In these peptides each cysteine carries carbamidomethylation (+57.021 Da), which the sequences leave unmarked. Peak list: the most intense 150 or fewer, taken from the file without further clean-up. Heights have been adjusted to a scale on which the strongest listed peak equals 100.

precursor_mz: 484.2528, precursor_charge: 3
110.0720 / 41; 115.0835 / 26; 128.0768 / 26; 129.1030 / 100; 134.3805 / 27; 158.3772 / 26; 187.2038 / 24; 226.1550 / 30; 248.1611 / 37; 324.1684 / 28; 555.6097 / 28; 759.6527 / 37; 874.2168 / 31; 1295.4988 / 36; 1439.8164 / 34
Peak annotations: [(248.1611, "y2 +TK"), (226.1550, "b2 +KP"), (129.1030, "y1-H2O"), (110.0720, "imm(H)")]
Candidate peptides:
* KPHDHKAPYETK 60%

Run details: The sample comes from Mus musculus. Sample details: strain: B16F10; material: cells; genotype: stable expression of TurboID-MFN2; extract: streptavidin pull-down of biotinylated proteins. Cleaved with trypsin. MS instrument: Q Exactive | fragmentation: HCD.